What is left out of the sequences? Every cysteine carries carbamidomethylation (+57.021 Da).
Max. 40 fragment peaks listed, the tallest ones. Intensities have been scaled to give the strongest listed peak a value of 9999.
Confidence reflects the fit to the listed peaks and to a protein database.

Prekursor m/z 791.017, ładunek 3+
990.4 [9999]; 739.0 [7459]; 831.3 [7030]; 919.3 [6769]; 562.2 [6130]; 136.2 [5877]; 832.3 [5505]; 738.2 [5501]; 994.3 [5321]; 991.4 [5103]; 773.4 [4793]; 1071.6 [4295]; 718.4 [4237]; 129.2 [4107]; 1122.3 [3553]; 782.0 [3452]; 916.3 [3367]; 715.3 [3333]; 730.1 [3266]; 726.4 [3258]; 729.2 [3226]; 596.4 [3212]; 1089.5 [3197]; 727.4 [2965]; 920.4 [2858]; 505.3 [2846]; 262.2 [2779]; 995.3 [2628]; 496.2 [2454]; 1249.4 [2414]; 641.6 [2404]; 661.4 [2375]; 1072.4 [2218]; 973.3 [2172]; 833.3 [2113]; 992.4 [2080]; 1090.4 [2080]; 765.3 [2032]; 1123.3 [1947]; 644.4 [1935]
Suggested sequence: TQHEDGYYQCVASNGVGKDDK - firm, 99%
Mods: only the fixed ones; Elemental formula: C98H147N29O38S; Bonds covered: 13 of 20; Order not shown by the fragments: T1-Q2, H3-Y7, K18-D19, D20-K21
Identified fragments: [(262.2, "y_2"), (505.3, "y_4"), (562.2, "y_5"), (661.4, "y_6"), (718.4, "y_7"), (832.3, "y_8"), (919.3, "y_9"), (990.4, "y_10"), (1089.5, "y_11"), (1249.4, "y_12"), (1071.6, "y_19^2"), (831.3, "b_7"), (994.3, "b_8"), (1122.3, "b_9"), (641.6, "b_10^2"), (973.3, "y_10-17"), (496.2, "b_4 or y_10^2"), (833.3, "y_8 M+1"), (920.4, "y_9 M+1"), (991.4, "y_10 M+1"), (995.3, "b_8 M+1"), (1090.4, "y_11 M+1"), (1123.3, "b_9 M+1")]

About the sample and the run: Organism of origin: Exaiptasia diaphana. Recorded for this sample: material: host tissue fraction (symbionts removed). The digesting enzyme was trypsin. Fragment spectra were generated by HCD and measured on Orbitrap Fusion Lumos. The fragment scans are low resolution (about ±0.5 m/z).